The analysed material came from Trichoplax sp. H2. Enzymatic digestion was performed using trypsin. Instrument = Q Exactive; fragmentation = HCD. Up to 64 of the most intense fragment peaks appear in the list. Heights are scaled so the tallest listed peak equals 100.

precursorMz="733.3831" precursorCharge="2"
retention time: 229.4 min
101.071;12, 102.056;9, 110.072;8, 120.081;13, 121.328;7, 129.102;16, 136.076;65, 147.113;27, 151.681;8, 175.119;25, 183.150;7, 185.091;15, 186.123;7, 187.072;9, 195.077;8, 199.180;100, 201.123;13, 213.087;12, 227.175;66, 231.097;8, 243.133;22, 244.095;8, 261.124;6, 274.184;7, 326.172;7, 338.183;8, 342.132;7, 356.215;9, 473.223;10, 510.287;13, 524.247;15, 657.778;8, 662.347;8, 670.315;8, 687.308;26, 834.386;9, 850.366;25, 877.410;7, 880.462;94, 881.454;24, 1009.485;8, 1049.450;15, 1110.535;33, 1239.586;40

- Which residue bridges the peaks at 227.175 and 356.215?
  Difference 129.040, in line with glutamate (E) (residue mass 129.043).

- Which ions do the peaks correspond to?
  y1-H2O (129.102) | Imm-Y (136.076) | y1 (147.113) | a2 (199.180) | ET-H2O internal (213.087) | b2 (227.175) | ET internal (231.097) | LE internal (243.133) | b3 (356.215) | LETE internal (473.223) | y4 (510.287) | y5 (670.315) | y7 (880.462) | y8 (1009.485) | y9 (1110.535) | y10 (1239.586)

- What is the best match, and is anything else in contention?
  - LLETEPLC[Carbamidomethyl]SYIK - 99%

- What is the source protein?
  Glucose-methanol-choline oxidoreductase N-terminal domain-containing protein (TRIADDRAFT_53208, B3RNL5, Trichoplax adhaerens), residues 452 to 463.

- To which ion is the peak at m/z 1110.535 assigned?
  m/z 1110.535 is y9: the last 9 residues (TEPLCSYIK), charge 1+.